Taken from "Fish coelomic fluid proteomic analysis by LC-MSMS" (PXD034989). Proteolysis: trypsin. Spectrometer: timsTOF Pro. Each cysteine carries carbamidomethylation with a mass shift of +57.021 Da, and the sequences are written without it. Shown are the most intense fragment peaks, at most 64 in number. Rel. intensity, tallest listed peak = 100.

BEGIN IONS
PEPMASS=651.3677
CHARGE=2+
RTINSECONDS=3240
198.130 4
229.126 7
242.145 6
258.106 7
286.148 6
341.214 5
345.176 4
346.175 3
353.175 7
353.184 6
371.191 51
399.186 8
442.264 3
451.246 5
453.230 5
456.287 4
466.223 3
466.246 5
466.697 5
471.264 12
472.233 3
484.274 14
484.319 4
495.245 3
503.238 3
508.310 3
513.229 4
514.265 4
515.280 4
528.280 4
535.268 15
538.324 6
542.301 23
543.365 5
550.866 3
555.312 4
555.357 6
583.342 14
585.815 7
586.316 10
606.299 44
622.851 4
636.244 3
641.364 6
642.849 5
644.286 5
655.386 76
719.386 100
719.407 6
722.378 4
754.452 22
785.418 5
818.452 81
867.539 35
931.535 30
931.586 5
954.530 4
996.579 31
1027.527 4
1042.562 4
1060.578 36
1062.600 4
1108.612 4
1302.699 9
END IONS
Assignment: LQELVIAVM(+15.99)NR - 99%
Modified residues: oxidation on M9
Molecular formula: C56H100N16O17S
Calculated mass: 1300.7173 Da
Cleavages seen: 6 of 10
Measured neutral mass: 1300.721 Da
Assignments:
y6+	719.386
y7+	818.452
y6-CH4SO+	655.386
b3+	371.191
y5+	606.299
y9+	1060.578
y8-CH4SO+	867.539
y9-CH4SO+	996.579
y8+	931.535
y5-CH4SO+	542.301
y7-CH4SO+	754.452
y4+	535.268
b5+	583.342
b4+	484.274
y4-CH4SO+	471.264
internal QE	258.106
y10-H2O++	585.815
b2+	242.145
b3-H2O+	353.184
precursor-NH3++	642.849
y9-H2O+	1042.562